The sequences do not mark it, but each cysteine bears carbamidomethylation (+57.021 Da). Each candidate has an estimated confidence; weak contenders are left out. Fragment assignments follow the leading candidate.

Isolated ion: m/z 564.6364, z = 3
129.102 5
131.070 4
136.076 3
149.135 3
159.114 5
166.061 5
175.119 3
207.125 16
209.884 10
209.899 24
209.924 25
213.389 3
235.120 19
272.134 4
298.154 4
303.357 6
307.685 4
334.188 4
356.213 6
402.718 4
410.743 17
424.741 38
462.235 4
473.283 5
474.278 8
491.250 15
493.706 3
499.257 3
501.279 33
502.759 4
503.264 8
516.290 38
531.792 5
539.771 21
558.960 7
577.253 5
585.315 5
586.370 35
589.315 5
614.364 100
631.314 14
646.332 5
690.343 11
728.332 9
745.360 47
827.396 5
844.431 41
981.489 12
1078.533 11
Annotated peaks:
- y1, 175.119
- y4, 516.290
- y5, 631.314
- y6, 745.360
- y7, 844.431
- y8, 981.489
- y8++, 491.250
- y9, 1078.533
- y9++, 539.771
- b5, 501.279
- b6, 614.364
- b6++, 307.685
- b7++, 356.213
- b8++, 424.741
- b9++, 474.278
- y2-NH3, 272.134
- y4-NH3, 499.257
- y6-NH3, 728.332
- y7-NH3, 827.396
- a5, 473.283
- a6, 586.370
- p-NH3+++, 558.960
- int PH-CO, 207.125
- int PH, 235.120
- int PHV, 334.188
Peptide: RSVSAIPHVNN(deam)NINR, 98%
Chemical formula: C70H118N26O23 | Calculated mass: 1690.8863 Da | Precursor mass error: +0.6 ppm | Share of listed intensity explained: 74% | Bonds covered: 8 of 14 | Order taken from the database: R1-A5, N12-N14

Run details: The sample was taken from Plasmodium berghei anka. Recorded for this sample: strain: ANKA; extract: immunoprecipitation (on-bead digest). Run on Q Exactive HF.